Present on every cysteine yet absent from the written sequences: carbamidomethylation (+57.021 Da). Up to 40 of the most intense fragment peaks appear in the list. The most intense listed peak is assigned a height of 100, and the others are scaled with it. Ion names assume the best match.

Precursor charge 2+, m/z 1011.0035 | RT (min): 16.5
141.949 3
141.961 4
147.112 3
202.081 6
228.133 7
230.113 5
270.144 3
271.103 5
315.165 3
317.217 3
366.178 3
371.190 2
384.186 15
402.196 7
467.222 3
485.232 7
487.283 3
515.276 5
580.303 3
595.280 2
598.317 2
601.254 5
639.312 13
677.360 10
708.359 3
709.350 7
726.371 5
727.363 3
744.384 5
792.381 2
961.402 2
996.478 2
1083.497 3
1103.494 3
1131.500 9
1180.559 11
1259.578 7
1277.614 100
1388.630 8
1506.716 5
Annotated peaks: {"y1": 147.11, "y3": 317.22, "y6": 677.36, "y7": 792.38, "y9": 996.48, "y10": 1083.50, "y11": 1180.56, "y12": 1277.61, "y12^2+": 639.31, "y14": 1506.72, "b2": 228.13, "b3": 315.17, "b4": 402.20, "b5": 515.28, "b7": 744.38, "y13-NH3": 1388.63, "b4-H2O": 384.19, "b6-H2O": 598.32, "b7-H2O": 726.37, "b7-NH3": 727.36, "a5": 487.28, "int. NS": 202.08, "int. TQ": 230.11, "int. PPSGFD": 601.25}
Possible identities:
#1 INSSLTQPPSGFDSCLGIK	firm
Molecular formula: C87H141N23O30S
Error: -0.5 ppm
Intensity explained: 78%
Organism: Dictyostelium discoideum
Order taken from the database: I1-N2, T6-Q7, G11-F12, S14-L16, G17-I18

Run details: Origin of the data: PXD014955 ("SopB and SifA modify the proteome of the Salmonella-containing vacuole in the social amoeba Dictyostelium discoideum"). The study covers Dictyostelium discoideum and Salmonella enterica subsp. enterica serovar Typhimurium str. 14028S. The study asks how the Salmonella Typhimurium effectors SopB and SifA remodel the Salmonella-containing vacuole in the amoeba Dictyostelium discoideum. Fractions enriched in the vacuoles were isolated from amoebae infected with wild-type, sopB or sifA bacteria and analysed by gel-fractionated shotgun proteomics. Sample conditions: fraction: gel slice 1. Proteins were digested with trypsin. Instrument: Q Exactive, HCD.